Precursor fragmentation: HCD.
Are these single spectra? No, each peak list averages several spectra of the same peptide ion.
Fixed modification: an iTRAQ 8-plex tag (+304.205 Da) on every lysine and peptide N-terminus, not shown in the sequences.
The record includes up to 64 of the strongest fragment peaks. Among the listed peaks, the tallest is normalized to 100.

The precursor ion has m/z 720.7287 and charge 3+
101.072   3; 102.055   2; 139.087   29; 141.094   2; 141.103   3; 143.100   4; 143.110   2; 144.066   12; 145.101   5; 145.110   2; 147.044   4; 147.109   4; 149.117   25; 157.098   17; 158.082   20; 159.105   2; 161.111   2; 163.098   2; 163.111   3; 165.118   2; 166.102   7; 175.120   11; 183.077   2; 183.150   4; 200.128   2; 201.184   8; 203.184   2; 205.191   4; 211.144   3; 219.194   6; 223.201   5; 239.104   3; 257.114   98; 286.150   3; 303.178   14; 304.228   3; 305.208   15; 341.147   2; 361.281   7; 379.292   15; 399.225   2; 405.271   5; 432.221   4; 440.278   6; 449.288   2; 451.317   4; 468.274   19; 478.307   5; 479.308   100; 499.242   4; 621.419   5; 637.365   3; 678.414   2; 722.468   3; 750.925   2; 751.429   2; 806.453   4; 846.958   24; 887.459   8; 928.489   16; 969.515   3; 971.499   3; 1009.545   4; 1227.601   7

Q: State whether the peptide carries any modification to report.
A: No reportable modification.

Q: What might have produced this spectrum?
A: YPIVRPQDVQVEEQR
Match probability: 99%

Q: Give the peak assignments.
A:
101.072  immonium Q
102.055  immonium E
175.120  y1
286.150  y2-NH3
303.178  y2
305.208  intact tag
432.221  y3
440.278  a1
468.274  b1
637.365  b8^2+
678.414  b3
750.925  b10^2+
751.429  b10^2+ 13C
846.958  y14^2+
887.459  y7
1227.601  y10

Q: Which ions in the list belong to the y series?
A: y1, y2, y3, y7, y10 and y14.